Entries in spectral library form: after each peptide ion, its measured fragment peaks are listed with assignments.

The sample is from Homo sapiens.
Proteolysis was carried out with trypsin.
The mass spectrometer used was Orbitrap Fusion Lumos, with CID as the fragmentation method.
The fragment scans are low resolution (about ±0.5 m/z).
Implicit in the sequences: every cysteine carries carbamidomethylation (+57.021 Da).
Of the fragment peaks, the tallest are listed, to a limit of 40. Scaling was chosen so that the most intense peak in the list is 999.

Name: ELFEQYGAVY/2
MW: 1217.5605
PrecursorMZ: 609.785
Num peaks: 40
182.20 124 y1
227.20 37
281.24 128 y2
355.19 37
356.24 50
409.29 72 y4
455.29 44
469.98 49
505.37 31
510.55 58
518.42 66
519.33 512 b4
519.98 290
572.36 119 y5
573.36 43 y5 M+1
591.33 68
592.30 121
601.20 93 precursor-H2O²⁺
647.37 107 b5
648.34 33 b5 M+1
678.50 37
700.43 50 y6
765.51 144
766.53 29
810.45 117 b6
811.43 53
829.47 29 y7
864.56 73
920.49 30 b8-H2O
938.54 378 b8
939.48 181 b8 M+1
940.48 29
993.60 164
994.60 35
1019.55 44 b9-H2O
1020.55 41
1037.61 999 b9
1038.51 655 b9 M+1
1039.48 118
1122.61 35
Estimated confidence: 0.99